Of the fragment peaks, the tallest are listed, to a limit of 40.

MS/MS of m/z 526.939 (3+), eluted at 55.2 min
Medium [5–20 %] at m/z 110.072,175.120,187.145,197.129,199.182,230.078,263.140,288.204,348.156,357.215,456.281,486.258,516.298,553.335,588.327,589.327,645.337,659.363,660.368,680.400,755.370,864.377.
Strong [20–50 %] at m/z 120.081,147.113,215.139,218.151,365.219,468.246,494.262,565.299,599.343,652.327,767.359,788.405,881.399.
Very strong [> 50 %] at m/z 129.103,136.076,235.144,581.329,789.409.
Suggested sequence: EIKDIVNDSAEFAK
Est. probability: 99%
Could also be: n/a
PTMs: none
Molecular formula: C69H111N17O25
Calculated mass: 1577.7937 Da
Backbone bonds with an ion: 10 of 13
Protein match: Pyruvate dehydrogenase E1 component subunit alpha (pdhA, A1B8W4)
Location: 302-315
Organism: Paracoccus denitrificans
Assignments:
* 120.081 = imm F
* 129.103 = y(1)-H2O
* 147.113 = y(1)
* 215.139 = a(2)
* 218.151 = y(2)
* 230.078 = int ND
* 348.156 = int AEF
* 357.215 = int IKD
* 365.219 = y(3)
* 456.281 = int KDIV
* 468.246 = b(4)-H2O
* 486.258 = b(4)
* 494.262 = y(4)
* 565.299 = y(5)
* 581.329 = b(5)-H2O
* 599.343 = b(5)
* 652.327 = y(6)
* 680.400 = b(6)-H2O
* 767.359 = y(7)
* 864.377 = y(8)-NH3
* 881.399 = y(8)

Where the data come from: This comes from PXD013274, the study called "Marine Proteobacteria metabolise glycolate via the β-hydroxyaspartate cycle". Origin (species): Paracoccus denitrificans PD1222. Conditions of this sample: strain: PD1222; material: cells; time: mid-exponential phase; extract: SDS lysate, tryptic peptides (SP3). Proteins were subjected to digestion with trypsin. MS instrument: Q Exactive.